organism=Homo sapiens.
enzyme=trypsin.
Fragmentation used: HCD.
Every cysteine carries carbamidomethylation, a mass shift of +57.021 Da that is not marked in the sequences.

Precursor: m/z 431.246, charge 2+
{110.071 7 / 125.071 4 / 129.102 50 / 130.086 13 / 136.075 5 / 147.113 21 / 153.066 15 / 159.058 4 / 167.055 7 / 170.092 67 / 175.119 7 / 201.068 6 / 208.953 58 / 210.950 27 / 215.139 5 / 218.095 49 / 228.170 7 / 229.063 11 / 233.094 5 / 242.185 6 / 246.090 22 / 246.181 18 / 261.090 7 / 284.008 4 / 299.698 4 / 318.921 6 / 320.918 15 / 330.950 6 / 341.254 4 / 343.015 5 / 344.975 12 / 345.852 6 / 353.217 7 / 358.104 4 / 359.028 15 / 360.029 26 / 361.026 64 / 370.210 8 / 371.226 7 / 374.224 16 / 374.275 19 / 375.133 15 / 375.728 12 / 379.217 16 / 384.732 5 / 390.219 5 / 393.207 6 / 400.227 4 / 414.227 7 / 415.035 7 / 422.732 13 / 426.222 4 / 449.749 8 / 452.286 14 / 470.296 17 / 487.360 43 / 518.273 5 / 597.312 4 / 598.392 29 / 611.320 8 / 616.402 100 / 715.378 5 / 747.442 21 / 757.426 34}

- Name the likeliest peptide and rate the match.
  NMEIKVK (confidence 98%)

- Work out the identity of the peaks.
  129.102 [y(1)-H2O], 130.086 [y(1)-NH3], 147.113 [y(1)], 218.095 [a(2)], 228.170 [y(2)-H2O], 229.063 [b(2)-NH3], 246.090 [b(2)], 246.181 [y(2)], 299.698 [y(5)-H2O++], 341.254 [IKV internal], 353.217 [EIK-H2O internal], 358.104 [b(3)-NH3], 371.226 [EIK internal], 374.224 [y(6)++], 374.275 [y(3)], 375.133 [b(3)], 422.732 [precursor-NH3++], 470.296 [EIKV internal], 487.360 [y(4)], 598.392 [y(5)-H2O], 616.402 [y(5)], 715.378 [b(6)], 747.442 [y(6)]

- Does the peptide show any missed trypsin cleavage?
  1; cleavage was missed after K5.

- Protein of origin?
  StAR-related lipid transfer protein 7, mitochondrial (STARD7, Q9NQZ5), residues 327 to 333 (shared; other genes: 1).

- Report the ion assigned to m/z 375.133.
  m/z 375.133 is identified as b(3), representing the first 3 residues (NME), charge 1+.